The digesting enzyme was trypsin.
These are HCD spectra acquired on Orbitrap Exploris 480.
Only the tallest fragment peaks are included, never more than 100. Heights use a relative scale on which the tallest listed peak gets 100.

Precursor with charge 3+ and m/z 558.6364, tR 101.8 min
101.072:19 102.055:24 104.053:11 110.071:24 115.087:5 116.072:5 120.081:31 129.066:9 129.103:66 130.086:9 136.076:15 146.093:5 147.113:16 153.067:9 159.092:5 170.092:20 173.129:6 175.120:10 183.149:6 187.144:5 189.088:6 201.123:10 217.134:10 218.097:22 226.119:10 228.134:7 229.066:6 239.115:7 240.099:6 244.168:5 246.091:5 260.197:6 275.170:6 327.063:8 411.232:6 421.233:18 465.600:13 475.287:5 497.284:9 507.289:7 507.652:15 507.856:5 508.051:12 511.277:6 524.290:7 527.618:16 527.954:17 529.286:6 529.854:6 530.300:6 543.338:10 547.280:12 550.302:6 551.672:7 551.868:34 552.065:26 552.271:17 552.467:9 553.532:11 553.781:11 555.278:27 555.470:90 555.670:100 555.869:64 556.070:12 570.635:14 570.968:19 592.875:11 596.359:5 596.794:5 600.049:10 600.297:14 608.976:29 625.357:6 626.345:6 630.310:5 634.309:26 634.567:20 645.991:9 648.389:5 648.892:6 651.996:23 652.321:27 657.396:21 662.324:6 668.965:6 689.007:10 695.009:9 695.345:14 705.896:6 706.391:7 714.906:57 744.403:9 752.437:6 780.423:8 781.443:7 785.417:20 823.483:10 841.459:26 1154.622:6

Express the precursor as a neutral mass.
Take the m/z, subtract 1.00728, multiply what remains by 3, and you get 1672.887 Da.

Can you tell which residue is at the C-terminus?
Lysine [K].

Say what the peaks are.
{"imm(Q)": 101.072, "imm(E)": 102.055, "imm(M)": 104.053, "y1-H2O": 129.103, "y1-NH3": 130.086, "y1": 147.113, "a2": 218.097, "b2-NH3": 229.066, "b2": 246.091, "y2": 275.170, "y4": 475.287, "y9 2+": 543.338, "y10 2+": 592.875, "b10 2+": 600.297, "y11-H2O 2+": 648.389, "y11-NH3 2+": 648.892, "y11 2+": 657.396, "y12-H2O 2+": 705.896, "y12-NH3 2+": 706.391, "y12 2+": 714.906, "y13 2+": 780.423}

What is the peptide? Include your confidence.
1. NMDEVLRVIESLQK: secure, 99%

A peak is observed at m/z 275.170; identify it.
You are looking at y2 at m/z 275.170, which corresponds to the last 2 residues (QK), charge 1+.

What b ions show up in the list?
b2 and b10.

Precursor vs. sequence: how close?
The calculated value is m/z 558.6345, and the resulting error is +3.3 ppm.

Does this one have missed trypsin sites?
Missed after R7; count 1.